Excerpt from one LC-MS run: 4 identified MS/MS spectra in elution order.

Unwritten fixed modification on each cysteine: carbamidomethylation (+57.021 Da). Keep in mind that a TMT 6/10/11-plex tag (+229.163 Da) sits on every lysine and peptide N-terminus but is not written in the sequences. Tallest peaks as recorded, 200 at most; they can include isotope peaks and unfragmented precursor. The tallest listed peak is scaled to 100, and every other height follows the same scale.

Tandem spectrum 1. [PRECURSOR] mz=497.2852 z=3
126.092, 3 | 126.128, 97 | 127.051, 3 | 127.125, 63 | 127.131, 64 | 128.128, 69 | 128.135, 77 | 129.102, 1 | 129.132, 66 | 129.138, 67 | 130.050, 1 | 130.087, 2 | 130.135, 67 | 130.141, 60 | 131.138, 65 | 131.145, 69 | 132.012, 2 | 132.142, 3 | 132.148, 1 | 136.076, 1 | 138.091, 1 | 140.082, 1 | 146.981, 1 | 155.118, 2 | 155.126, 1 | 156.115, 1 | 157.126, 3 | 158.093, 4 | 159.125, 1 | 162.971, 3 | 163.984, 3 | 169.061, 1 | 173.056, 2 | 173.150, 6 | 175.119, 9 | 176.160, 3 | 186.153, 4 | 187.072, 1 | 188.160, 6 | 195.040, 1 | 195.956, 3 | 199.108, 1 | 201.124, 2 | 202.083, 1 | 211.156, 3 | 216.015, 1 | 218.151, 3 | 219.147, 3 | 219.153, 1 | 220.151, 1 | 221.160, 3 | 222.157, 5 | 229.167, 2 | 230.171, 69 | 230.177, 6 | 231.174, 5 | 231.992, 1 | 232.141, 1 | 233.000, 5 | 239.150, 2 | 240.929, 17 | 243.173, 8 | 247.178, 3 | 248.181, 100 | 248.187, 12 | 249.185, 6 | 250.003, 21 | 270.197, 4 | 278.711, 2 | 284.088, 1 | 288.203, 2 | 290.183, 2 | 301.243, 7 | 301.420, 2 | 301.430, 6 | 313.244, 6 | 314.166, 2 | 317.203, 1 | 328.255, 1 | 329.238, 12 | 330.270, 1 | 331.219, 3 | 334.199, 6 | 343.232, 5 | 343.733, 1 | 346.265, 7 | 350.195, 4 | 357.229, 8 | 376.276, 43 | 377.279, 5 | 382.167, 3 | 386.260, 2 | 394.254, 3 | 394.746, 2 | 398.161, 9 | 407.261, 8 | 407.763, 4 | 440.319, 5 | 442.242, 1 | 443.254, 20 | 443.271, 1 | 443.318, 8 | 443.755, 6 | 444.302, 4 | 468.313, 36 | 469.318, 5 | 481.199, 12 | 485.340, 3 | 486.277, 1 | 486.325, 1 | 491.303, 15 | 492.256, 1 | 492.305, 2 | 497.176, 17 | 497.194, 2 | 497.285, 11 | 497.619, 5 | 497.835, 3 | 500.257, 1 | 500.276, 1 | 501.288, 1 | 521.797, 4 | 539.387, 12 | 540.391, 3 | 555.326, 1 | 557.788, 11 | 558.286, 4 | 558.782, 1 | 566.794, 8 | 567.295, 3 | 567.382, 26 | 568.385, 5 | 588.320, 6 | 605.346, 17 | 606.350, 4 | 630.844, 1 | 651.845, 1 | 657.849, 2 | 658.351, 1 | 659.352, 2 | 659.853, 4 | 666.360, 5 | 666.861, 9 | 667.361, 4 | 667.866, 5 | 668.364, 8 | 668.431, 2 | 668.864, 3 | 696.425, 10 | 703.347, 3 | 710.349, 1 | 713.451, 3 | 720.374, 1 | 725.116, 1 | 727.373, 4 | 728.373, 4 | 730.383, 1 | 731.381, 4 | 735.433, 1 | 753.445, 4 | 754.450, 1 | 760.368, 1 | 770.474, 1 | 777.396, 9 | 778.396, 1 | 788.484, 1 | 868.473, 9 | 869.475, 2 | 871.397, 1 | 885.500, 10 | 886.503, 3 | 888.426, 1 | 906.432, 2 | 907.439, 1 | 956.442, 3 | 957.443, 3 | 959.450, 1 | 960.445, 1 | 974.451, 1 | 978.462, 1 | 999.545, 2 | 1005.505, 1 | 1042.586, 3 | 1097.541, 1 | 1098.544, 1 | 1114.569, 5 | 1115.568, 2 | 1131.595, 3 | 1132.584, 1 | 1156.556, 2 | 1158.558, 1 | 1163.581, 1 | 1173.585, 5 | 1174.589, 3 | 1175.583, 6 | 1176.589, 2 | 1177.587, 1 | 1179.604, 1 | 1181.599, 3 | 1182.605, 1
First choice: VRVEGDNDK
Estimated confidence: 0.99
Fragment ions:
126.128: reporter
127.125: reporter
127.131: reporter
128.128: reporter
128.135: reporter
129.132: reporter
129.138: reporter
130.135: reporter
130.141: reporter
131.138: reporter
131.145: reporter
132.142: reporter 13C
132.148: reporter 13C
230.171: cleaved tag
231.174: cleaved tag 13C
243.173: b2²⁺
301.243: a1
329.238: b1
357.229: b4²⁺
376.276: y1
377.279: y1 13C
442.242: int. RVEG
443.254: b6²⁺
443.755: b6²⁺ 13C
468.313: b2-NH3
469.318: b2-NH3 13C
485.340: b2
491.303: y2
492.305: y2 13C
497.285: precursor³⁺
497.619: precursor³⁺ 13C
500.276: b7²⁺
557.788: b8²⁺
558.286: b8²⁺ 13C
558.782: b8²⁺ 13C2
567.382: b3-NH3
568.385: b3-NH3 13C
588.320: y3-NH3
605.346: y3
606.350: y3 13C
696.425: b4-NH3
703.347: y4-NH3
713.451: b4
720.374: y4
753.445: b5-NH3
754.450: b5-NH3 13C
760.368: y5-NH3
770.474: b5
777.396: y5
778.396: y5 13C
868.473: b6-NH3
869.475: b6-NH3 13C
885.500: b6
886.503: b6 13C
888.426: y6-H2O
906.432: y6
907.439: y6 13C
999.545: b7
1005.505: y7
1097.541: b8-NH3
1098.544: b8-NH3 13C
1114.569: b8
1115.568: b8 13C

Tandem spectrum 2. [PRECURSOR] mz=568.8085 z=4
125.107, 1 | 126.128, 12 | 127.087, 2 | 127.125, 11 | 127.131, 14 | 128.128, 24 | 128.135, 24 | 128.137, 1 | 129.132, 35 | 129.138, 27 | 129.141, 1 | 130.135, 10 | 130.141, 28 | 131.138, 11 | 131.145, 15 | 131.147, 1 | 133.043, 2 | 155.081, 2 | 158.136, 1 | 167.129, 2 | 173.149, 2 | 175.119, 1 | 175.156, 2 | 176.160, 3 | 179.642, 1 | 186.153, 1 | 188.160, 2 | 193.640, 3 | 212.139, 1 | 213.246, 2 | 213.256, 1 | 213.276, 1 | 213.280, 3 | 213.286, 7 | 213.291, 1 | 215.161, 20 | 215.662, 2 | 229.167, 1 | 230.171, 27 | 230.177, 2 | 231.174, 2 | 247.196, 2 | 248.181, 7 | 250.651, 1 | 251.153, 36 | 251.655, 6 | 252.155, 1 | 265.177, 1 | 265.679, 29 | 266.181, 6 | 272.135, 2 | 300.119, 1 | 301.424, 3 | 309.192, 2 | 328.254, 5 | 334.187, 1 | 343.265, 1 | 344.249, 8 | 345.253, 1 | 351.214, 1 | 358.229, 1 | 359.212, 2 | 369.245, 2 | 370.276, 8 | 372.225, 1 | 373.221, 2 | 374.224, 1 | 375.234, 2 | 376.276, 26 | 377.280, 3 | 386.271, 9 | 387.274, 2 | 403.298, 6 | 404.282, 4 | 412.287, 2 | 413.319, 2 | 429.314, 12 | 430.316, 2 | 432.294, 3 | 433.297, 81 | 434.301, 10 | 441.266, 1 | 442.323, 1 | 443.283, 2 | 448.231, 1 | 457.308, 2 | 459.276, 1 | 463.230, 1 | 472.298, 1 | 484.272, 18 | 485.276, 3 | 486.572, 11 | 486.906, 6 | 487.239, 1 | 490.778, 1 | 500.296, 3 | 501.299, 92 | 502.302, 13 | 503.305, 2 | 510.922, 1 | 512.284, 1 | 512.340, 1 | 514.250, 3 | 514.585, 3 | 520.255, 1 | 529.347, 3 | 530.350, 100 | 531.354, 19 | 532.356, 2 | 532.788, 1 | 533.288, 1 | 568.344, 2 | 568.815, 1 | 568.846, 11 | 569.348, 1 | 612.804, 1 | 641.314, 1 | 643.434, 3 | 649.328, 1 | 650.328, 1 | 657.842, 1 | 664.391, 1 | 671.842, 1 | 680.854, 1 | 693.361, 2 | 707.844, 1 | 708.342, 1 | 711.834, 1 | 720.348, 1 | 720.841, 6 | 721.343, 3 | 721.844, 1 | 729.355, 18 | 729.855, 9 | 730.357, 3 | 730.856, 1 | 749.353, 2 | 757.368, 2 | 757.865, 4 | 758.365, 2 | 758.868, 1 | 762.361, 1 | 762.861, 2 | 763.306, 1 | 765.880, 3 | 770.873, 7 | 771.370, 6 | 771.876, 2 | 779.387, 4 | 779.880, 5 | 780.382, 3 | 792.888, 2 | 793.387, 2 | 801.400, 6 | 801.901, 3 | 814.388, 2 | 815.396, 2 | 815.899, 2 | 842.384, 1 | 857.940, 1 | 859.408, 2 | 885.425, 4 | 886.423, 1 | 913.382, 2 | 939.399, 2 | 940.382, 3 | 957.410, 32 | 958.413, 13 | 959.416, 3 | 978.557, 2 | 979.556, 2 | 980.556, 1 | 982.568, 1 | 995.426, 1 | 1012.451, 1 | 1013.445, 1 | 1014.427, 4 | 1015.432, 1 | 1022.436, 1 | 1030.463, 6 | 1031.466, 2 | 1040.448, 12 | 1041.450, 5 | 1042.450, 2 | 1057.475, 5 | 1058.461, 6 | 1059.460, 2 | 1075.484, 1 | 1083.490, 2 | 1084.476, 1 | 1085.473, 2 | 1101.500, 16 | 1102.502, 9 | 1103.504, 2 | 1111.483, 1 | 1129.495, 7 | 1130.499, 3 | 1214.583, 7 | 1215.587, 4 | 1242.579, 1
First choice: RDPPRETCTDTALPGK
Estimated confidence: 0.99
Fragment ions:
126.128: reporter
127.087: int. PG-CO
127.125: reporter
127.131: reporter
128.128: reporter
128.135: reporter
128.137: reporter
129.132: reporter
129.138: reporter
129.141: reporter
130.135: reporter
130.141: reporter
131.138: reporter
131.145: reporter
131.147: reporter
133.043: Imm-C(cam)
155.081: int. PG
193.640: b1²⁺
230.171: cleaved tag
231.174: cleaved tag 13C
251.153: b2²⁺
251.655: b2²⁺ 13C
252.155: b2²⁺ 13C2
265.679: y3²⁺
266.181: y3²⁺ 13C
351.214: int. PPR
376.276: y1
377.280: y1 13C
386.271: b1
387.274: b1 13C
433.297: y2
434.301: y2 13C
448.231: b9³⁺
484.272: b2-NH3
485.276: b2-NH3 13C
486.572: b10³⁺
486.906: b10³⁺ 13C
487.239: b10³⁺ 13C2
490.778: b6²⁺
501.299: b2
502.302: b2 13C
503.305: b2 13C2
512.340: y3-H2O
520.255: b11³⁺
530.350: y3
531.354: y3 13C
532.356: y3 13C2
532.788: b7-NH3²⁺
533.288: b7-NH3²⁺ 13C
612.804: b8-NH3²⁺
643.434: y4
671.842: b9²⁺
720.348: b10-H2O²⁺
720.841: b10-NH3²⁺
721.343: b10-NH3²⁺ 13C
721.844: b10-NH3²⁺ 13C2
729.355: b10²⁺
729.855: b10²⁺ 13C
730.357: b10²⁺ 13C2
730.856: b10²⁺ 13C3
770.873: b11-H2O²⁺
771.370: b11-H2O²⁺ 13C
771.876: b11-H2O²⁺ 13C2
779.880: b11²⁺
780.382: b11²⁺ 13C

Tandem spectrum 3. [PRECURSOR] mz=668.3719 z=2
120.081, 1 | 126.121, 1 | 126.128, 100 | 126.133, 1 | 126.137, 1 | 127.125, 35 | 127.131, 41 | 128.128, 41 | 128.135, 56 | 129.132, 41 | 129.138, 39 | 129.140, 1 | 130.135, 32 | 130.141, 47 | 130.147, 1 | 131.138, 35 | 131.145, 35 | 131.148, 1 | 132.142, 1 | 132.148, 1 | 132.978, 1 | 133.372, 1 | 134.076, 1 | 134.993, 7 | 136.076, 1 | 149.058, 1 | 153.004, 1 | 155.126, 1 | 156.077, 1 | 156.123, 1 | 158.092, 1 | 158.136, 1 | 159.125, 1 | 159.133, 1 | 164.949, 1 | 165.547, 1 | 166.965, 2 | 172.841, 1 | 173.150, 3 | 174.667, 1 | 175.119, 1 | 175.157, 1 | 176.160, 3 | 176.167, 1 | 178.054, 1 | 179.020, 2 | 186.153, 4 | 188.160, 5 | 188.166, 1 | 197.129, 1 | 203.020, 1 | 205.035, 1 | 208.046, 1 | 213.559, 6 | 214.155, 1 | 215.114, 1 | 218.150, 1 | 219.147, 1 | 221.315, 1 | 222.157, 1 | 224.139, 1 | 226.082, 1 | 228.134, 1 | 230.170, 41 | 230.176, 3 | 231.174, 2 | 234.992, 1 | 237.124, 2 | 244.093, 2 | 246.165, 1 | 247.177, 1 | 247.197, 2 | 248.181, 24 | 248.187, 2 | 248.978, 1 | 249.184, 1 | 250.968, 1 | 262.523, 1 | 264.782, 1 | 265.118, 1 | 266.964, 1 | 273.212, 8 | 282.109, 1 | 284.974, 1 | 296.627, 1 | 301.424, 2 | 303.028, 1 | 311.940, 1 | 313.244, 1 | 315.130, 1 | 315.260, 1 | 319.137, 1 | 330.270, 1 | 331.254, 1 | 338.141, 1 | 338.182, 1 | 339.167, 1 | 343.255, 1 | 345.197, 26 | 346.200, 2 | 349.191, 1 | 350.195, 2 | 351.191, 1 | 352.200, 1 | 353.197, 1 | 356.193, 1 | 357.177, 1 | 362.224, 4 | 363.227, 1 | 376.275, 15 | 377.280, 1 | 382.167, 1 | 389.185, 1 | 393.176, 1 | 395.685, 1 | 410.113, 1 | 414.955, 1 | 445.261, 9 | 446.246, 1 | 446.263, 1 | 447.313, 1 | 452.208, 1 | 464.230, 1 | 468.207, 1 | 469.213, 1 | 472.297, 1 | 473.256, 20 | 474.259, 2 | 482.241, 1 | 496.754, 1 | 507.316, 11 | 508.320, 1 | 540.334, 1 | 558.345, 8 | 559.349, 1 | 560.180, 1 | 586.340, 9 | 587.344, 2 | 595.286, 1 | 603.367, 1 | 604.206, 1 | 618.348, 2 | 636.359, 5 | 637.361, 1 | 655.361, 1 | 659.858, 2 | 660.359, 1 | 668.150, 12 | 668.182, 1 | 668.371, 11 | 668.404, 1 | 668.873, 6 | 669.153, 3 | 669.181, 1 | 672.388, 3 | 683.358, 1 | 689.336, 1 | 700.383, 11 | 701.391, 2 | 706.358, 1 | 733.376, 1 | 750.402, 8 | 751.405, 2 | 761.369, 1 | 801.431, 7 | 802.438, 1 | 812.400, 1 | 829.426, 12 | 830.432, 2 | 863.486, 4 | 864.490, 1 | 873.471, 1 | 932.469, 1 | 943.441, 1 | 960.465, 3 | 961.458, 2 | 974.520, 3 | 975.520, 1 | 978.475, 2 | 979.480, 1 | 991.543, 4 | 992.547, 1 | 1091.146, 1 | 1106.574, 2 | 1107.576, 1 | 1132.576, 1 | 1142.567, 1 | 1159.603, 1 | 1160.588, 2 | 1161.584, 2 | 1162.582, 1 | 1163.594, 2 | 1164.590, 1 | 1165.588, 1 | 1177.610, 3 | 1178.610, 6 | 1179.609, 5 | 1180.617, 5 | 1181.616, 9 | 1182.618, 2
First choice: DQLNEMK
Estimated confidence: 0.99
Fragment ions:
126.121: reporter
126.128: reporter
126.133: reporter
126.137: reporter
127.125: reporter
127.131: reporter
128.128: reporter
128.135: reporter
129.132: reporter
129.138: reporter
129.140: reporter
130.135: reporter
130.141: reporter
130.147: reporter
131.138: reporter
131.145: reporter
131.148: reporter
132.142: reporter 13C
132.148: reporter 13C
226.082: int. NE-H2O
228.134: int. LN
230.170: cleaved tag
231.174: cleaved tag 13C
244.093: int. NE
339.167: int. LNE-H2O
345.197: b1
346.200: b1 13C
356.193: int. QLN
357.177: int. LNE
376.275: y1
377.280: y1 13C
445.261: a2
446.263: a2 13C
473.256: b2
474.259: b2 13C
507.316: y2
508.320: y2 13C
558.345: a3
559.349: a3 13C
586.340: b3
587.344: b3 13C
618.348: y3-H2O
636.359: y3
637.361: y3 13C
659.858: precursor-NH3²⁺
660.359: precursor-NH3²⁺ 13C
668.371: precursor²⁺
668.873: precursor²⁺ 13C
672.388: a4
683.358: b4-NH3
700.383: b4
701.391: b4 13C
733.376: y4-NH3
750.402: y4
751.405: y4 13C
801.431: a5
802.438: a5 13C
812.400: b5-NH3
829.426: b5
830.432: b5 13C
863.486: y5
864.490: y5 13C
932.469: a6
943.441: b6-NH3
960.465: b6
974.520: y6-NH3
975.520: y6-NH3 13C
991.543: y6
992.547: y6 13C

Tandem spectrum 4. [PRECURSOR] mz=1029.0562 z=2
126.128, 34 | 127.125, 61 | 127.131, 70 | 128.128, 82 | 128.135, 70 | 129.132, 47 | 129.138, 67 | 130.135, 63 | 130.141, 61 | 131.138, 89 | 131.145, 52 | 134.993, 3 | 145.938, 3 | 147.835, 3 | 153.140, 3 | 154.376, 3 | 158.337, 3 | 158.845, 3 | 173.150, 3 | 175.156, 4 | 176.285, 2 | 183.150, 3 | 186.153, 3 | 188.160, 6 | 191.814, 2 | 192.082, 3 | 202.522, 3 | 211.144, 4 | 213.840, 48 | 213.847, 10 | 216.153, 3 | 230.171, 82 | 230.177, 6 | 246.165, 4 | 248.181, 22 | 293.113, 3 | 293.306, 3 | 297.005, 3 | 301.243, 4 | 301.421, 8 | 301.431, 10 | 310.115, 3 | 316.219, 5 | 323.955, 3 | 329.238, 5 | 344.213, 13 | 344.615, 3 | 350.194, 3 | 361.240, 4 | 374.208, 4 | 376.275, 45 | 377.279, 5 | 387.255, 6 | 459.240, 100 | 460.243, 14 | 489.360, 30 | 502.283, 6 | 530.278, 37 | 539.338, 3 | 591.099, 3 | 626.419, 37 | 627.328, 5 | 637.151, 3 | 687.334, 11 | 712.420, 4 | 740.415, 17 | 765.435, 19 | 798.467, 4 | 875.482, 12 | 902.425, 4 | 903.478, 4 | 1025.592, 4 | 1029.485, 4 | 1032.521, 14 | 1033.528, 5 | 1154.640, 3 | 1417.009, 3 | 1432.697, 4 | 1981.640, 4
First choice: NDAPLYEINGDHLK
Estimated confidence: 0.99
Fragment ions:
126.128: reporter
127.125: reporter
127.131: reporter
128.128: reporter
128.135: reporter
129.132: reporter
129.138: reporter
130.135: reporter
130.141: reporter
131.138: reporter
131.145: reporter
183.150: int. PL-CO
211.144: int. PL
230.171: cleaved tag
293.113: int. YE
310.115: int. GDH
316.219: a1
344.213: b1
374.208: int. PLY
376.275: y1
377.279: y1 13C
459.240: b2
460.243: b2 13C
489.360: y2
502.283: a3
530.278: b3
626.419: y3
627.328: b4
712.420: a5
740.415: b5
798.467: y5
875.482: a6
903.478: b6
1025.592: y7
1032.521: b7
1033.528: b7 13C
1154.640: y8

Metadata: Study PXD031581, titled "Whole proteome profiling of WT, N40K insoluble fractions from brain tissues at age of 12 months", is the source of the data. The sample material stems from Mus musculus. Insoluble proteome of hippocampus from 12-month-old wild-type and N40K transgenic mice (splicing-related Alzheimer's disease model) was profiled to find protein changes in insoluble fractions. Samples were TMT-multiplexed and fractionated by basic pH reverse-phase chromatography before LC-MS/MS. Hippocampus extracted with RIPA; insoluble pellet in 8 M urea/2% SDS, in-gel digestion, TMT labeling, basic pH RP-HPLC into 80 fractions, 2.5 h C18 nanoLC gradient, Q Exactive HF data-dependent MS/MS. Sample conditions: run type: fraction series; material: hippocampus; time: 12 months of age; extract: RIPA-insoluble fraction (8 M urea, 2% SDS); tmt mix: wild type and N40K transgenic; fraction: 34. Protease: trypsin. Spectra were acquired by HCD fragmentation; the instrument was Q Exactive HF.